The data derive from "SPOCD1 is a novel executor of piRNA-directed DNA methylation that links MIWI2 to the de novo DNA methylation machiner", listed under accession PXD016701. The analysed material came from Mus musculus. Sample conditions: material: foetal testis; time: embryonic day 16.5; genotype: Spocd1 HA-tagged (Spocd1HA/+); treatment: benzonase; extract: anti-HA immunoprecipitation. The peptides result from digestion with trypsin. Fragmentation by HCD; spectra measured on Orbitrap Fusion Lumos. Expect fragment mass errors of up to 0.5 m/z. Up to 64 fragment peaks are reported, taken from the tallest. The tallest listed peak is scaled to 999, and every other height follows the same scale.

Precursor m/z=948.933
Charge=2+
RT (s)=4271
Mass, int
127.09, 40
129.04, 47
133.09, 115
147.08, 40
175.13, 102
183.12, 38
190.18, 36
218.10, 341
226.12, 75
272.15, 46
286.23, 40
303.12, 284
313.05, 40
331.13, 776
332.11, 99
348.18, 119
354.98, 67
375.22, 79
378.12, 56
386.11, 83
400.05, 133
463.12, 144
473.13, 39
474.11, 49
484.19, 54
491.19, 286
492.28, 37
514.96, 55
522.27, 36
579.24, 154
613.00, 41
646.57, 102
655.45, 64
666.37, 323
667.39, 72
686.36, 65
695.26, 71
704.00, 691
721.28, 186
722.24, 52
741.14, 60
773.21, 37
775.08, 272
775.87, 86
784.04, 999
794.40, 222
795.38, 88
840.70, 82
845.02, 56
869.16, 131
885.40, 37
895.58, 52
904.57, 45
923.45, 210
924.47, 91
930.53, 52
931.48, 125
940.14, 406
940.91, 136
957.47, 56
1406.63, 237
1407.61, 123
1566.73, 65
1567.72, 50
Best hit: C[Carbamidomethyl]GIC[Carbamidomethyl]PQEEEKSGFSLR
Confidence: almost certain, 99%
Modified residues: carbamidomethylation on C1 and carbamidomethylation on C4
Monoisotopic mass: 1895.8506 Da
Cleavages seen: 12 of 15
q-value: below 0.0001
Taxon: Mus musculus
Peak identities: 784.04 y13 2+ | 331.13 b3 | 704.00 y12 2+ | 940.14 precursor-H2O 2+ | 218.10 b2 | 666.37 y6 | 491.19 b4 | 303.12 a3 | 775.08 y13-H2O 2+ | 1406.63 y12 | 794.40 y7 | 923.45 y8 | 579.24 y5 | 463.12 a4 | 869.16 y15 2+ | 1407.61 y12 M+1 | 133.09 a1 | 175.13 y1 | 646.57 y11-H2O 2+ | 924.47 y8 M+1 | 795.38 y7 M+1 | 840.70 y14 2+ | 375.22 y3 | 667.39 y6 M+1 | 1566.73 y13 | 655.45 y11 2+ | 957.47 b8-NH3 | 1567.72 y13 M+1 | 474.11 b4-NH3 | 313.05 b3-H2O | 473.13 b4-H2O | 492.28 b4 M+1 | 190.18 a2 | 522.27 y4